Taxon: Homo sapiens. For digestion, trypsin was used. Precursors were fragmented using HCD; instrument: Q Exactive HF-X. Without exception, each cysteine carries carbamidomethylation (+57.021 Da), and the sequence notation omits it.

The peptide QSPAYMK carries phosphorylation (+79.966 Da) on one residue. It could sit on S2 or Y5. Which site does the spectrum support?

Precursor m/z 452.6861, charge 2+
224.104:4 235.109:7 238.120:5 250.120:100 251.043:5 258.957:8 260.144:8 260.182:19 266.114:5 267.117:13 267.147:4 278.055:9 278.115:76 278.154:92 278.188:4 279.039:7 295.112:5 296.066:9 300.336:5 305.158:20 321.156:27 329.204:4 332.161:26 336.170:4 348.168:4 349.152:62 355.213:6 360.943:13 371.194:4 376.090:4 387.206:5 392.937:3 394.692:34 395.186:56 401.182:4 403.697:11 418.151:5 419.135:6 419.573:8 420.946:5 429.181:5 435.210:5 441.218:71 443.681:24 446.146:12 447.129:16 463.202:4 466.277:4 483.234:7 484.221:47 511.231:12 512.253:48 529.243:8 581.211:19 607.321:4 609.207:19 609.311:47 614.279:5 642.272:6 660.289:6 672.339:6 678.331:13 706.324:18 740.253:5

ion(s): y3 at 441.218, y4 at 512.253 and y5 at 609.311 | fits: S2 | does not fit: Y5. The location is S2: QS(ph)PAYMK.

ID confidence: very high, 99%
Annotated peaks:
ion	m/z
y2	278.154
y3	441.218
y4	512.253
y5	609.311
internal-PAY	332.161
prec-H2O²⁺	443.681
y5²⁺	305.158
b5-H2O	609.207
b4-NH3	447.129
y6-H3PO4	678.331
b4-H2O	446.146
prec-H3PO4²⁺	403.697
b2-H2O	278.055
b2	296.066
b5-H3PO4	529.243
y2-H2O	260.144
b2-NH3	279.039
b6-H3PO4	660.289
b6-H2O	740.253
internal-PAYM	463.202
b3-NH3	376.090